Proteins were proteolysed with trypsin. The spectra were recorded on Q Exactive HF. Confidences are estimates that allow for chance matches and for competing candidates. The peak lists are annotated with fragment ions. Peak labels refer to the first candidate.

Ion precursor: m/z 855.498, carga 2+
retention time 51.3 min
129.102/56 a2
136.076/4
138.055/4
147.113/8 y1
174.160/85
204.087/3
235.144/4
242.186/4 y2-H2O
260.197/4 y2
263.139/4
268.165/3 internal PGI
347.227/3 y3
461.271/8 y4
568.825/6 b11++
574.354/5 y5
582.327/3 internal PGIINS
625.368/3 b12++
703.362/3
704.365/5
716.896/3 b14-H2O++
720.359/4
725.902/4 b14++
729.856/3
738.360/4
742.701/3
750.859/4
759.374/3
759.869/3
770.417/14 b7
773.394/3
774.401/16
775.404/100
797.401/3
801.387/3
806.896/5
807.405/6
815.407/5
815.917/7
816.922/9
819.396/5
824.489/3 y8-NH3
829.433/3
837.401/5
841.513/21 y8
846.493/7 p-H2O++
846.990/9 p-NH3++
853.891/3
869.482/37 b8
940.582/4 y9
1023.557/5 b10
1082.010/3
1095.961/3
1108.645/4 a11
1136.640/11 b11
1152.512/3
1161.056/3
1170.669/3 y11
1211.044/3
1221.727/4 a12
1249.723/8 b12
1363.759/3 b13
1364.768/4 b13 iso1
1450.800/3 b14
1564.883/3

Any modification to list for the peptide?
No, none to report.

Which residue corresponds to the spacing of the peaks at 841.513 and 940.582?
Measured gap 99.069 versus residue mass 99.068: a match to valine (V).

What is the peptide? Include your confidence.
VGRQVTEVPGIINSLK
Est. probability: 0.99

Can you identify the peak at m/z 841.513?
The peak at m/z 841.513 is y8: the last 8 residues (PGIINSLK), charge 1+.

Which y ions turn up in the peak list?
y1, y2, y3, y4, y5, y8, y9 and y11.